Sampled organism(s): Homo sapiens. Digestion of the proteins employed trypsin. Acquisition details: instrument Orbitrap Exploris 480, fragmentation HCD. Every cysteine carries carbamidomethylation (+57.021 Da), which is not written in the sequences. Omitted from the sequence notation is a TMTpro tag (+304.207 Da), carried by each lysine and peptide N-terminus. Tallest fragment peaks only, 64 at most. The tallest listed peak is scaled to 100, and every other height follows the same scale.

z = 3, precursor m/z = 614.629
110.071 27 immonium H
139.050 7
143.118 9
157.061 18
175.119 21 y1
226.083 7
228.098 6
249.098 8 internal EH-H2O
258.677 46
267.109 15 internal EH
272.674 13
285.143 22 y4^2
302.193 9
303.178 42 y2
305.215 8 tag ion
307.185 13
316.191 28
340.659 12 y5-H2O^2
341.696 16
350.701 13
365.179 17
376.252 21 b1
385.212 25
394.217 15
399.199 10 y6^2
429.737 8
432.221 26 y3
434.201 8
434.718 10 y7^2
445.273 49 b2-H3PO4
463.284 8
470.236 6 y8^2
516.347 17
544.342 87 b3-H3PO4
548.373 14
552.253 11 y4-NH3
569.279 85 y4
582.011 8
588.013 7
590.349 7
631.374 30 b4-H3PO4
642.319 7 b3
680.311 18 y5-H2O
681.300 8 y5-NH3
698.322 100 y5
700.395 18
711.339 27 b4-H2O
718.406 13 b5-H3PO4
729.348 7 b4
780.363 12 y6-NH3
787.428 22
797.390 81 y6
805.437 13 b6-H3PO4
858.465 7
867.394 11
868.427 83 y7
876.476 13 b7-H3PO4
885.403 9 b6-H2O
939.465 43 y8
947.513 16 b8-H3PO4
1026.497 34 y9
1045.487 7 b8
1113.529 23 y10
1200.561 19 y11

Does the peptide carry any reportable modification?
Yes. To report: phosphorylation on S2.

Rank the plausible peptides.
#1 AS[Phospho]VSSSAAVEHEQR - very high, 99%

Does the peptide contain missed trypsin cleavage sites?
No.